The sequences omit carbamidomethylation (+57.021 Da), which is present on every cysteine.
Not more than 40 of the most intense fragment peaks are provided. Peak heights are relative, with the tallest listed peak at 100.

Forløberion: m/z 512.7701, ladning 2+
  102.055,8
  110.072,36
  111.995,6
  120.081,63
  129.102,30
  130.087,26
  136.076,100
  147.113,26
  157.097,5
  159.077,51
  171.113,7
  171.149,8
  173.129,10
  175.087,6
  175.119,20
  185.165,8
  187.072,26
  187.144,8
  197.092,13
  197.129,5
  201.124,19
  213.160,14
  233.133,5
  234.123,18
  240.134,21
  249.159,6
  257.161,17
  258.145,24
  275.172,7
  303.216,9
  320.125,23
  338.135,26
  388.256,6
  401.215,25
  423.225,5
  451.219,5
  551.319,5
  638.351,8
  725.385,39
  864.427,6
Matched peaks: Imm-Y at 136.076, a2 at 159.077, y6 at 725.385, y1-H2O at 129.102, y1-NH3 at 130.087, b2 at 187.072, internal SSY at 338.135, y1 at 147.113, y2-NH3 at 258.145, internal SSY-H2O at 320.125, internal IS at 201.124, y2-H2O at 257.161, internal IS-CO at 173.129, y5 at 638.351, y2 at 275.172, y3 at 388.256, internal ISSY at 451.219, y4 at 551.319
Interpretation: DAISSYLQK (very high, 99%)
Mods: none
Formula: C45H73N11O16
Monoisotopic mass: 1023.5237 Da
Matched intensity: 60%
Bonds covered: 7 of 8
Protein: Flagellar Assembly Protein A N-terminal region domain-containing protein (TPE_0147, S5ZXB0)
Position in protein: 54-62

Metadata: Sample conditions: organism: Treponema pedis; material: cell pellet. Cleaved with trypsin. MS instrument: Q Exactive.